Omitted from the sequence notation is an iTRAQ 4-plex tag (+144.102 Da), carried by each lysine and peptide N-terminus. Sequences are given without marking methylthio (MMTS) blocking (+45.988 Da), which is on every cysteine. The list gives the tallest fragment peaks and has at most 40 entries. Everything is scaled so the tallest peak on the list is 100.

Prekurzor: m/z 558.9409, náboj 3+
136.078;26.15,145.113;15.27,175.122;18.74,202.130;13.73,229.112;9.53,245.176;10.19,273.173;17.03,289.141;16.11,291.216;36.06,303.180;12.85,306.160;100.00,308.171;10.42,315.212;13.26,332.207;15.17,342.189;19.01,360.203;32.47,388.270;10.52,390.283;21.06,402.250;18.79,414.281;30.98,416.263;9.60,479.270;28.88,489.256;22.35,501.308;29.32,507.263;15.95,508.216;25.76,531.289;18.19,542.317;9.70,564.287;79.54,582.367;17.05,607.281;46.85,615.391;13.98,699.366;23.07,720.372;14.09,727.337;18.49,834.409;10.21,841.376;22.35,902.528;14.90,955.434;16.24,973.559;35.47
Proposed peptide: GASFGYNNLVSDMR
ID confidence: 99%
Modifications: only the fixed ones
Molecular formula: C69[13C]3H111N20[15N]O23S
Precursor error: +3.3 ppm
Matched intensity: 56%
Bond coverage: 11 of 13
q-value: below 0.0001
Protein match: 2-dehydro-3-deoxyphosphooctonate aldolase (kdsA, B5EPM6)
Position in protein: 164-177
Species: Acidithiobacillus ferrooxidans
Precursor neutral mass: 1673.801 Da
Annotated peaks: 175.12 -> y(1) +R, 306.16 -> y(2) +M, 508.22 -> y(4) +SD, 607.28 -> y(5) +V, 720.37 -> y(6) +L, 834.41 -> y(7) +N, 202.13 -> b(1) +G, 273.17 -> b(2) +A, 360.20 -> b(3) +S, 507.26 -> b(4) +F, 564.29 -> b(5) +G, 955.43 -> b(8) +YNN, 342.19 -> b(3)-H2O, 489.26 -> b(4)-H2O, 245.18 -> a(2), 332.21 -> a(3), 479.27 -> a(4), 136.08 -> imm(Y)

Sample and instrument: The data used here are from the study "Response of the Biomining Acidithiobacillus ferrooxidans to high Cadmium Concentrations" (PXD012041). Species sampled: Acidithiobacillus ferrooxidans ATCC 53993. Proteins were digested with trypsin. Instrument | TripleTOF 5600.